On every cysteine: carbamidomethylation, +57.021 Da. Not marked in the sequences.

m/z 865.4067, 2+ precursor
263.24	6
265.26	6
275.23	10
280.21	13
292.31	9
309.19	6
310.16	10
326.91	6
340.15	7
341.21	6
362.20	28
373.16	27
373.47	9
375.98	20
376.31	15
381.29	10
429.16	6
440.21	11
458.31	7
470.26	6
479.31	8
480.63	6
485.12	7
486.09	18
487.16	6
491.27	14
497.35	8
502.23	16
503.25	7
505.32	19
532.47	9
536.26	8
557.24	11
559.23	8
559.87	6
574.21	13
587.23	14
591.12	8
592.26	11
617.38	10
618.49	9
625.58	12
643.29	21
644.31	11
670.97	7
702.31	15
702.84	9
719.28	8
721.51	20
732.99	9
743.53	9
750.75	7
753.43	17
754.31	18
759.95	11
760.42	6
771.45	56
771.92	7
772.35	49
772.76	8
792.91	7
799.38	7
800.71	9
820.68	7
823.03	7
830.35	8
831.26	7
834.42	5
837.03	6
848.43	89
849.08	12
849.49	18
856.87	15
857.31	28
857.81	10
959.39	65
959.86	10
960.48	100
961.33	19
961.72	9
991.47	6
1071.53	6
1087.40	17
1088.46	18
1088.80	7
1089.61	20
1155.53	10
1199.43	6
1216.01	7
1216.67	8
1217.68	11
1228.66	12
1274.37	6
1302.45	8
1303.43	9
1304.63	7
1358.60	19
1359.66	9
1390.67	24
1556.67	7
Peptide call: VLQSSQQPNMDEPTR, 0.99
Theoretical neutral mass: 1728.8101 Da
Mass error: -6.5 ppm
Share of listed intensity explained: 21%
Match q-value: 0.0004
Protein: Nucleoporin Nup133/Nup155-like C-terminal domain-containing protein (AB1Y20_014887, A0AB34JWT0)
Residues: 121-135
Precursor neutral mass: 1728.799 Da
Residues the ladder does not order: V1-Q3, S5-Q6, P8-M10, P13-R15
Fragment matches: y3 at 373.16, y4 at 502.23, y5 at 617.38, y8 at 959.39, y9 at 1087.40, y11 at 1302.45, b3 at 341.21, b6 at 643.29, b7 at 771.45, b11 at 1228.66, y4-NH3 at 485.12, b7-H2O at 753.43, b7-NH3 at 754.31, y4+i at 503.25, b6+i at 644.31

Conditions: Taxon: Prymnesium parvum. Proteolysis was carried out with trypsin. Peptides were fragmented with CID and the spectra were recorded on Orbitrap Fusion. Fragments were measured at unit resolution, so match them within 0.5 m/z.